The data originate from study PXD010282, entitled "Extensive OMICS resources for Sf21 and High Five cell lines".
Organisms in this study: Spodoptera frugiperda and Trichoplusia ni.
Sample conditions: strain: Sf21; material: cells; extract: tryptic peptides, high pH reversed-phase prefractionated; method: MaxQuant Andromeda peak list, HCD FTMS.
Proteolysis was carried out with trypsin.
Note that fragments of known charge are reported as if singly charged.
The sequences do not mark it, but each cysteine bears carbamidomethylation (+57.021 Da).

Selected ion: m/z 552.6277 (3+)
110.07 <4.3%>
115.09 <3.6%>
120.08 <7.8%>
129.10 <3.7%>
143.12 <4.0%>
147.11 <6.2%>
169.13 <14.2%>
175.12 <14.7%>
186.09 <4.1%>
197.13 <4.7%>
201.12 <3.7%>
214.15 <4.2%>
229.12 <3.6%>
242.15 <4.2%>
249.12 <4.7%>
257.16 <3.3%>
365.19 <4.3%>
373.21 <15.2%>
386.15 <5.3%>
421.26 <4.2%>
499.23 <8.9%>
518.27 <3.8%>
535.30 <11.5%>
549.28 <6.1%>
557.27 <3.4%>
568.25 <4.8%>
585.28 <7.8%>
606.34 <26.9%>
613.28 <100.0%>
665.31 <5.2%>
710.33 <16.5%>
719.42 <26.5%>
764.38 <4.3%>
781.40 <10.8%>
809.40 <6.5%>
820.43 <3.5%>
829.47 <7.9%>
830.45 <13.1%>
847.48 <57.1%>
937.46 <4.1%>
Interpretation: M[Oxidation]THLNPVQIANFVR (secure)
Calculated mass: 1654.8613 Da
Share of listed intensity explained: 83%
Neutral mass: 1654.861 Da
Order taken from the database: M1-H3, F12-V13
Fragment ions: 175.12 [y1], 421.26 [y3], 535.30 [y4], 606.34 [y5], 719.42 [y6], 847.48 [y7], 386.15 [b3], 499.23 [b4], 613.28 [b5], 710.33 [b6], 809.40 [b7], 937.46 [b8], 257.16 [y2-NH3], 518.27 [y4-NH3], 830.45 [y7-NH3], 549.28 [b5-CH4SO], 585.28 [a5], 781.40 [a7], 169.13 [internal PV-CO], 186.09 [internal AN], 197.13 [internal PV], 214.15 [internal QI-CO], 242.15 [internal QI], 110.07 [imm H], 120.08 [imm F]